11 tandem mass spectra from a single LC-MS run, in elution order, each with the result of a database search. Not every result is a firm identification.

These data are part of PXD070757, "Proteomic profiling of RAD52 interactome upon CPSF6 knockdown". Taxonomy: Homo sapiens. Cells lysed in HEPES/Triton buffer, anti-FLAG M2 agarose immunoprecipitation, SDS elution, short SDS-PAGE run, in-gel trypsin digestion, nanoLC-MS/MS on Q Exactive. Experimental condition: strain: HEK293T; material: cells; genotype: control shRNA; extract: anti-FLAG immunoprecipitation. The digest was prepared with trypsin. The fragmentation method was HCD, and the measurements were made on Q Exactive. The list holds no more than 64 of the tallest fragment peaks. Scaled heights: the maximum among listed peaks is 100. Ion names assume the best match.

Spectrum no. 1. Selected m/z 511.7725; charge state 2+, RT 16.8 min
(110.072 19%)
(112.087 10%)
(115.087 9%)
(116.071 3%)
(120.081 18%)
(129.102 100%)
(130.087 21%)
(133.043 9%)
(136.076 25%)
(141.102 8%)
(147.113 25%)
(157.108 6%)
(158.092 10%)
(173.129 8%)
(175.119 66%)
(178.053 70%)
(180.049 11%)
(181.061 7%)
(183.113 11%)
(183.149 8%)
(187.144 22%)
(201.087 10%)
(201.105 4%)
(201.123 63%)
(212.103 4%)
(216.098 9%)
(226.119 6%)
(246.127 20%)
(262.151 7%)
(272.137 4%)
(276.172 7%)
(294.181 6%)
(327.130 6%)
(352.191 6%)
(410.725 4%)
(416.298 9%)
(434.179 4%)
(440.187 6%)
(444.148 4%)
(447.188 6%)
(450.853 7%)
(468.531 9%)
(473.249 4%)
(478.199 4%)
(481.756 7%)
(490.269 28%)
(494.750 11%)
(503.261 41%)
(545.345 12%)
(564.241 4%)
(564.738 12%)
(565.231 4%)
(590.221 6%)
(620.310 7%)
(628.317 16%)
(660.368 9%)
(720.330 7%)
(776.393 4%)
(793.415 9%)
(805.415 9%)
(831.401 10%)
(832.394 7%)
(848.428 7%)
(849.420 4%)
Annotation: 175.119 [y1 +R]; 416.298 [y3 +LK]; 545.345 [y4 +E]; 660.368 [y5 +D]; 720.330 [b5]; 848.428 [b6 +K]; 157.108 [y1-H2O]; 158.092 [y1-NH3]; 590.221 [b4-NH3]; 831.401 [b6-NH3]; 503.261 [precursor-NH3²⁺]; 112.087 [imm R-NH3]; 136.076 [imm Y]
Rank 1: [Carbamyl]-YRDELKR
Certainty: favoured, 75%
Also possible: none in contention
Neutral mass: 1021.530 Da

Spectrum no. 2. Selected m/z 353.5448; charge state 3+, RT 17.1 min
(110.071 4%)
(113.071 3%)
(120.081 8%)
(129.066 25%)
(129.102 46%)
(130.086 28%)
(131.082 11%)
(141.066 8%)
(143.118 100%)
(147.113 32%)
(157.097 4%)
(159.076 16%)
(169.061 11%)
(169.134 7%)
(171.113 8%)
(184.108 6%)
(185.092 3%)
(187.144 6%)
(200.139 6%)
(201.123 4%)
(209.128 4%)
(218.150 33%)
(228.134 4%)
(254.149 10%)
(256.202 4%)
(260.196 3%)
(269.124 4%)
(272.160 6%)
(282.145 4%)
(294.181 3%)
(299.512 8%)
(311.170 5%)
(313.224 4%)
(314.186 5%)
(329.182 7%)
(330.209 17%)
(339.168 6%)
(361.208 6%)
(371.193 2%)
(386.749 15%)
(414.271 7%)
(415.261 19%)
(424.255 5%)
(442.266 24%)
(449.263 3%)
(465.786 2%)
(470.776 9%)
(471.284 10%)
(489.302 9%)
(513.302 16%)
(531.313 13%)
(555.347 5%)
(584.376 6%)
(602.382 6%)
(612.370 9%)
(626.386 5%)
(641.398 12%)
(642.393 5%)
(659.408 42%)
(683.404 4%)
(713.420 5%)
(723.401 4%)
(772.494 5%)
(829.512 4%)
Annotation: 147.113 [y1 +K]; 209.128 [y5²⁺]; 829.512 [y9]; 415.261 [y9²⁺]; 465.786 [y10²⁺ +T]; 442.266 [b4]; 713.420 [b7 +TVA]; 129.102 [y1-H2O]; 130.086 [y1-NH3]; 329.182 [y4-NH3]; 424.255 [b4-H2O]; 414.271 [a4]
Rank 1: QTLVTVAAAGK
Certainty: favoured, 75%
Also possible: QTLVTVAAGAK - outside chance, 20%
These differ by one swap of neighbours.
Neutral mass: 1057.613 Da

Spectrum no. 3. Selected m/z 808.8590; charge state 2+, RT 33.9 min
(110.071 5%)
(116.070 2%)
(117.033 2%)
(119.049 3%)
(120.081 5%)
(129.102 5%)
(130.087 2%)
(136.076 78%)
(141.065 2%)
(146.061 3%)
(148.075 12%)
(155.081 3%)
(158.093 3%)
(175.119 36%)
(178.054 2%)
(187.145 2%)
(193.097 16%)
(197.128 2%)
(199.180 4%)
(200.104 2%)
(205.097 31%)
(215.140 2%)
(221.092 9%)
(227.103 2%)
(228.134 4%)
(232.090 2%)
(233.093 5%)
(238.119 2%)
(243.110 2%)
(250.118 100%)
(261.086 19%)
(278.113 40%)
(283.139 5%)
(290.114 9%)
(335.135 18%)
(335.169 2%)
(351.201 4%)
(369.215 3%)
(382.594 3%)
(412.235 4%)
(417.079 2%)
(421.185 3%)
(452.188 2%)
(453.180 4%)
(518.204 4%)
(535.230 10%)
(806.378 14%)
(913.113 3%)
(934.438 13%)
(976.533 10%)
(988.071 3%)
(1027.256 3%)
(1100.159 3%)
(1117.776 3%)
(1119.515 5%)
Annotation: no ion series assigned
Rank 1: no confident match
Neutral mass: 1615.703 Da

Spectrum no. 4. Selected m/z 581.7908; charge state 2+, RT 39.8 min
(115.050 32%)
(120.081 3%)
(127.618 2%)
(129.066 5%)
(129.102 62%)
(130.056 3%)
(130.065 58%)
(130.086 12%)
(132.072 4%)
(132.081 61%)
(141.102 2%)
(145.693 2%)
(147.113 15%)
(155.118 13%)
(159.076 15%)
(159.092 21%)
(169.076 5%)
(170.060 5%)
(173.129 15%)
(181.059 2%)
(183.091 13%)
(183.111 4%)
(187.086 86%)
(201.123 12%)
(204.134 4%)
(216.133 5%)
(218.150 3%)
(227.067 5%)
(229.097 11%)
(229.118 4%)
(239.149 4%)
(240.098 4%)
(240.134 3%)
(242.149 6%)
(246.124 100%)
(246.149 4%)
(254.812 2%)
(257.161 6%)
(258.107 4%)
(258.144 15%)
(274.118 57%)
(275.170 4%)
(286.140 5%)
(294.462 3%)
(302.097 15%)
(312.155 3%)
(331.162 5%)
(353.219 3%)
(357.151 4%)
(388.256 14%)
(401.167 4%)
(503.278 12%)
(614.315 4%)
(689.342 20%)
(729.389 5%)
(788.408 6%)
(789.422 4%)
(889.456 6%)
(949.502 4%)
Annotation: 147.113 [y1 +K]; 275.170 [y2 +Q]; 388.256 [y3 +L]; 503.278 [y4 +D]; 689.342 [y5 +E[Carbamidomethyl]]; 788.408 [y6 +V]; 889.456 [y7 +T]; 274.118 [b2 +SW]; 129.102 [y1-H2O]; 130.086 [y1-NH3]; 257.161 [y2-H2O]; 258.144 [y2-NH3]; 357.151 [b3-H2O]; 246.124 [a2]; 401.167 [int(VE[Carbamidomethyl]D)]; 159.092 [imm W]
Rank 1: SWTVE[Carbamidomethyl]DLQK
Certainty: favoured, 75%
Also possible: none in contention
Neutral mass: 1161.567 Da

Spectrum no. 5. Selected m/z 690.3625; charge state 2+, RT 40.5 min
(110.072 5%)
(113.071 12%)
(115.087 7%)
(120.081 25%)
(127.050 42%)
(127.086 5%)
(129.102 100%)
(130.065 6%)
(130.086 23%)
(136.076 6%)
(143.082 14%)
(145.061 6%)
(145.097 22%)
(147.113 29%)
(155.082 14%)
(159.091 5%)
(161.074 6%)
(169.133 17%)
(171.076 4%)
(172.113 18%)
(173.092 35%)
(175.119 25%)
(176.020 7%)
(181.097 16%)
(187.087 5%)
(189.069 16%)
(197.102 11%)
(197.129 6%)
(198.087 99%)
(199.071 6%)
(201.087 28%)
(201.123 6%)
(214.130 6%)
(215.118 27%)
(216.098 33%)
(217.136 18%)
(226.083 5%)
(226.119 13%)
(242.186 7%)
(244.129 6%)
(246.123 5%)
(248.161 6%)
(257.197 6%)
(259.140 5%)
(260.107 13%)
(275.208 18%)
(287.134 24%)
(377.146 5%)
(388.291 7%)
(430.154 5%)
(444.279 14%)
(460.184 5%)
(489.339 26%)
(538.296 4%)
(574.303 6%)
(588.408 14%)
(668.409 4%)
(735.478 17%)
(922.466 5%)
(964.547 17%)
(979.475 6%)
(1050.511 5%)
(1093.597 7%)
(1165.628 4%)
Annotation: 147.113 [y1 +K]; 275.208 [y2 +K]; 388.291 [y3 +L]; 489.339 [y4 +T]; 588.408 [y5 +V]; 735.478 [y6 +F]; 964.547 [y8 +ND]; 1093.597 [y9 +E]; 145.061 [b1 +[Carbamyl]-T]; 216.098 [b2 +A]; 287.134 [b3 +A]; 129.102 [y1-H2O]; 130.086 [y1-NH3]; 257.197 [y2-H2O]; 538.296 [y9-H2O²⁺]; 574.303 [y10-NH3²⁺]; 198.087 [b2-H2O]; 259.140 [a3]; 377.146 [int(NDF)]; 430.154 [int(AEND)]; 120.081 [imm F]
Rank 1: [Carbamyl]-TAAENDFVTLKK
Certainty: probable, 90%
Also possible: none in contention
Matched intensity: 49%
Taxon: Homo sapiens
Neutral mass: 1378.710 Da

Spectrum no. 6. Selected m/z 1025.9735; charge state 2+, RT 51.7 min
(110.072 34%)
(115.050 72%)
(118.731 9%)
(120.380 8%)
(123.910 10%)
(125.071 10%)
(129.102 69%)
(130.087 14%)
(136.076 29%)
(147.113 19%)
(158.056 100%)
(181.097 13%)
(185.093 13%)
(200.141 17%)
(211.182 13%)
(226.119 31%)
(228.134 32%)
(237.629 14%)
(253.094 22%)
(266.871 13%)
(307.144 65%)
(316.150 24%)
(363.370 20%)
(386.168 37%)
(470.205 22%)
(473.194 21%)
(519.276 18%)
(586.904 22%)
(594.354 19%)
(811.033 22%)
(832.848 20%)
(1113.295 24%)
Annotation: 147.113 [y1 +K]; 307.144 [y2 +C[Carbamidomethyl]]; 470.205 [y3 +Y]; 158.056 [b1 +[Carbamyl]-N]; 386.168 [b3 +LD]; 473.194 [b4 +S]; 129.102 [y1-H2O]; 130.087 [y1-NH3]; 316.150 [int(LDS)]; 110.072 [imm H]; 136.076 [imm Y]
Rank 1: [Carbamyl]-NLDSTTVAIHDEEIYC[Carbamidomethyl]K
Certainty: outside chance, 35%
Also possible: none in contention
Neutral mass: 2049.932 Da

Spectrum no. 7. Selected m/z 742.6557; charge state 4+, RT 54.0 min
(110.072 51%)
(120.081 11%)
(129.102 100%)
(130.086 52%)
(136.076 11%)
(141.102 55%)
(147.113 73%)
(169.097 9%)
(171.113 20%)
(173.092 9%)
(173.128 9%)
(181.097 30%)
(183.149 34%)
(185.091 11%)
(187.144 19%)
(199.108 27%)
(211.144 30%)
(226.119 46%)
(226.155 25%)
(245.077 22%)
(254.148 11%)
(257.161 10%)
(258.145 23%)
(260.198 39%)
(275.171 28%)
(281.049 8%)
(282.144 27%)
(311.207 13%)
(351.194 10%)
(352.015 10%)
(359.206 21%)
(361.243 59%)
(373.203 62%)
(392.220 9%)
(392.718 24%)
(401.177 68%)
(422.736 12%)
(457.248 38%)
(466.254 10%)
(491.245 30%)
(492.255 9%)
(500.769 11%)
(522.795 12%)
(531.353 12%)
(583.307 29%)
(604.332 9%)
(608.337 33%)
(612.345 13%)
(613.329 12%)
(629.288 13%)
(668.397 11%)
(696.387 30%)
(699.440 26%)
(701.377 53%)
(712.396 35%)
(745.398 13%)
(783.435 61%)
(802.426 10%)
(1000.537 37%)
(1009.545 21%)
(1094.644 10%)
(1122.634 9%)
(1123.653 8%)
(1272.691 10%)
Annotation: 147.113 [y1 +K]; 275.171 [y2 +Q]; 491.245 [y4 +SE]; 604.332 [y5 +I]; 701.377 [y6 +P]; 351.194 [y6²⁺]; 802.426 [y7 +T]; 1000.537 [y9 +PT]; 500.769 [y9²⁺]; 608.337 [b5]; 745.398 [b6 +H]; 373.203 [b6²⁺]; 422.736 [b7²⁺ +V]; 466.254 [b8²⁺ +S]; 522.795 [b9²⁺ +I]; 1272.691 [b11 +VE]; 457.248 [b12³⁺ +P]; 129.102 [y1-H2O]; 130.086 [y1-NH3]; 257.161 [y2-H2O]; 258.145 [y2-NH3]; 392.718 [y7-H2O²⁺]; 492.255 [y9-NH3²⁺]; 583.307 [int(PKDEI)]; 696.387 [int(PKDEIL)]; 110.072 [imm H]
Rank 1: [Carbamidomethyl]-KPLPDHVSIVEPKDEILPTTPISEQK
Certainty: uncertain, 50%
Also possible: KPLPD[Carbamidomethyl]HVSIVEPKDEILPTTPISEQK - outside chance, 10%; KPLPDH[Carbamidomethyl]VSIVEPKDEILPTTPISEQK - outside chance, 10%
These differ only in where the modification sits.
Neutral mass: 2966.594 Da

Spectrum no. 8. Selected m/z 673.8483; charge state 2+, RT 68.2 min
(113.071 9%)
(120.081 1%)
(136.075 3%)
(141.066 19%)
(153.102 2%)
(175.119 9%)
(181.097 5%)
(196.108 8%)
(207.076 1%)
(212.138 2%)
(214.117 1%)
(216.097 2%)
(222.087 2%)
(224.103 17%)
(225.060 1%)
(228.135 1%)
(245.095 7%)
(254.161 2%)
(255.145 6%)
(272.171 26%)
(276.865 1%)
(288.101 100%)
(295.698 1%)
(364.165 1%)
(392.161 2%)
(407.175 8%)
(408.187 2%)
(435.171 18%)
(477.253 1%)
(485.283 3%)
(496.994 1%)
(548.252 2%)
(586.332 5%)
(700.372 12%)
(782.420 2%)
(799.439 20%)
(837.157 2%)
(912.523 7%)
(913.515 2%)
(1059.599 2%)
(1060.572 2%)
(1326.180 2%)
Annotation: 175.119 [y1 +R]; 272.171 [y2 +P]; 485.283 [y4 +NV]; 586.332 [y5 +T]; 700.372 [y6 +N]; 799.439 [y7 +V]; 912.523 [y8 +I]; 1059.599 [y9 +F]; 141.066 [b1 +[Carbamyl]-P]; 288.101 [b2 +M[Oxidation]]; 435.171 [b3 +F]; 548.252 [b4 +I]; 254.161 [y2-H2O]; 255.145 [y2-NH3]; 782.420 [y7-NH3]; 224.103 [b2-CH4SO]; 113.071 [a1]; 407.175 [a3]; 214.117 [int(VN)]; 216.097 [int(NT)]; 120.081 [imm F]
Rank 1: [Carbamyl]-PM[Oxidation]FIVNTNVPR
Certainty: probable, 90%
Also possible: none in contention
Matched intensity: 85%
Taxon: Homo sapiens
Neutral mass: 1345.682 Da

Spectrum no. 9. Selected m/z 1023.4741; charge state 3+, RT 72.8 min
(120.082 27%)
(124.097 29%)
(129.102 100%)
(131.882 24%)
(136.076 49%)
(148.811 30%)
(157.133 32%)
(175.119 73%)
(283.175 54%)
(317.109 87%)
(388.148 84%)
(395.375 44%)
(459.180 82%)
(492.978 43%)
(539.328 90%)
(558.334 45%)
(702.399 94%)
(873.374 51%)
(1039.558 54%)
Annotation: 175.119 [y1 +R]; 539.328 [y5]; 702.399 [y6 +Y]; 317.109 [b3 +[Carbamidomethyl]-SGD]; 388.148 [b4 +A]; 459.180 [b5 +A]; 283.175 [int(PGK)]; 120.082 [imm F]; 136.076 [imm Y]
Rank 1: [Carbamidomethyl]-SGDAAIVDMVPGKPM[Oxidation]C[Carbamidomethyl]VESFSDYPPLGR
Certainty: outside chance, 20%
Also possible: [Carbamidomethyl]-SGDAAIVDM[Oxidation]VPGKPMC[Carbamidomethyl]VESFSDYPPLGR - outside chance, 20%
These differ only in where the modification sits.
Neutral mass: 3067.400 Da

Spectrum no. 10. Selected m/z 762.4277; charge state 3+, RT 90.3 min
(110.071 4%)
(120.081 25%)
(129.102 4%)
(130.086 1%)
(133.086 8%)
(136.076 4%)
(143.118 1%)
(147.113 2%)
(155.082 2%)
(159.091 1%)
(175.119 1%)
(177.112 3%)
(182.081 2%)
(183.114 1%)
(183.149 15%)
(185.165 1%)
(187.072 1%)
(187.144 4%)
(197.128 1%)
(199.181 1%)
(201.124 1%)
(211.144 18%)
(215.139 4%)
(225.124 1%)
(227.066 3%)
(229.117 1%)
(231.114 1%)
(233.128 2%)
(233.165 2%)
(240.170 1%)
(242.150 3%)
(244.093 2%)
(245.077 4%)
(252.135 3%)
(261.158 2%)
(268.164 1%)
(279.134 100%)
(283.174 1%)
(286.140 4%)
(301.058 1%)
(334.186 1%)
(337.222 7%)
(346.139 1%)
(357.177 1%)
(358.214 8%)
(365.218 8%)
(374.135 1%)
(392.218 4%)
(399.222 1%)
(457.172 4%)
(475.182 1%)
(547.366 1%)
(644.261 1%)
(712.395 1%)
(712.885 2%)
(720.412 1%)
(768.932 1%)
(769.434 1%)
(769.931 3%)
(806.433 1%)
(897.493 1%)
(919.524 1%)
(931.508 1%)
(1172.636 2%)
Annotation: 182.081 [y1 +Y]; 279.134 [y2 +P]; 392.218 [y3 +L]; 919.524 [y8]; 242.150 [b2 +LQ]; 357.177 [b3 +D]; 1172.636 [b12]; 712.395 [b15²⁺ +PPG]; 768.932 [b16²⁺ +L]; 225.124 [b2-NH3]; 155.082 [int(PG)]; 183.149 [int(LP-CO)]; 187.072 [int(DA)]; 197.128 [int(PV)]; 211.144 [int(LP)]; 233.165 [int(LF-CO)]; 244.093 [int(QD)]; 252.135 [int(PPG)]; 261.158 [int(LF)]; 268.164 [int(PGL)]; 286.140 [int(DAV)]; 334.186 [int(HPV)]; 358.214 [int(PLF)]; 365.218 [int(PPGL)]; 399.222 [int(DAVL)]; 110.071 [imm H]; 120.081 [imm F]; 136.076 [imm Y]; 769.434 [b16²⁺ M+1]
Rank 1: LQDAVLGAAHPVPPGLPLFLPY
Certainty: probable, 90%
Also possible: none in contention
Matched intensity: 75%
Taxon: Homo sapiens
Neutral mass: 2284.261 Da

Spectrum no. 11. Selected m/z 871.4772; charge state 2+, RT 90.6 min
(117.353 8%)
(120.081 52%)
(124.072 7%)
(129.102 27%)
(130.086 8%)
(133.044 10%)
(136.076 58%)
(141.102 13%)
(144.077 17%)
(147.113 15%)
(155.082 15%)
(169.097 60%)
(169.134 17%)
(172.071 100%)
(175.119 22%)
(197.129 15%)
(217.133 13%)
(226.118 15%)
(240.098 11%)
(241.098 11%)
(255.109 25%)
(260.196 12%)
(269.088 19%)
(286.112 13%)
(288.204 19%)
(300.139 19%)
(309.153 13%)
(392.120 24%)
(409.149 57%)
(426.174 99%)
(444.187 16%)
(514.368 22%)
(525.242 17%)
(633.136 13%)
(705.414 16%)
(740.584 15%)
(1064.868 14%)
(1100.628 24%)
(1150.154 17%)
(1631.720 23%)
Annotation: 175.119 [y1 +R]; 288.204 [y2 +L]; 514.368 [y4 +LL]; 1100.628 [y10]; 172.071 [b1 +[Carbamyl]-Q]; 286.112 [b2 +N]; 444.187 [b4 +GT]; 269.088 [b2-NH3]; 426.174 [b4-H2O]; 525.242 [b5-H2O]; 144.077 [a1]
Rank 1: [Carbamyl]-QNGTVVGTDIAELLLR
Certainty: uncertain, 40%
Also possible: none in contention
Neutral mass: 1740.940 Da